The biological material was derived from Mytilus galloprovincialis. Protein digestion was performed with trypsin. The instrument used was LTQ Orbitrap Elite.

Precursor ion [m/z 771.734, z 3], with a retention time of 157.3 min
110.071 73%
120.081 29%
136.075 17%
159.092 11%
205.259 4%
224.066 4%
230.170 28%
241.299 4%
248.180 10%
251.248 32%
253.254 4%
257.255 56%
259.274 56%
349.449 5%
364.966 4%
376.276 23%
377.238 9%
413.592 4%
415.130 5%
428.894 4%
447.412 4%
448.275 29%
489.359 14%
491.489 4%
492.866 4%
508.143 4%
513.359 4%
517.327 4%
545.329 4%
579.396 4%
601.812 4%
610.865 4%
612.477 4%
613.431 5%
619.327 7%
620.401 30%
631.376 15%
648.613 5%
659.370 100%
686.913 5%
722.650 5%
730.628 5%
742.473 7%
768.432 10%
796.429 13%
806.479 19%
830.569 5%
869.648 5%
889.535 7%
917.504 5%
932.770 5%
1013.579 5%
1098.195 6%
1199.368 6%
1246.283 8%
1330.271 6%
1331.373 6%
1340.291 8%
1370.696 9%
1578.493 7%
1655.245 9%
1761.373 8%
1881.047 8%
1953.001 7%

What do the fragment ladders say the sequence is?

Precursor record: m/z 771.734 | charge 3+ | neutral mass 2312.180 Da.

y ladder, starting at 19.018 for water plus a proton, read from the C-terminus:
y1 376.276: +357.258 = K(+229.16)
y2 489.359: +113.083 = L/I
y3 620.401: +131.042 = M
y4 806.479: +186.078 = W
y 1370.696: +564.217 = a gap, not read here
The gap from the last y ion to the whole peptide (MH+) is 942.49, which corresponds to a gap, not read here

b series from the N-terminal end, starting value H+ (1.007):
b1 377.238: +376.231 = F with the terminal +229.16
b2 448.275: +71.037 = A
b3 545.329: +97.054 = P
b4 659.370: +114.041 = N
b5 796.429: +137.059 = H

The complement of y 1370.696 lies 147.07 from b 796.429: F

These singly charged ions give only part of the sequence: [TMT6plex]-FAPNHF<564.217>WMLK[TMT6plex]. Read L as L or I.

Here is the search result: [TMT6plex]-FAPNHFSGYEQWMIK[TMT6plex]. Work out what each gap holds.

The gap of 564.217 is SGYEQ, calculated 564.218.
The whole peptide comes to 2312.182 Da, against 2312.180 measured.

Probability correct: 99%
Annotation:
ion	m/z
b4	659.370
immonium H	110.071
y3	620.401
immonium F	120.081
b2	448.275
cleaved tag	230.170
y1	376.276
y4	806.479
immonium Y	136.075
a4	631.376
y2	489.359
b5	796.429
immonium W	159.092
a5	768.432
b1	377.238
y9	1370.696
y5-NH3	917.504
b3	545.329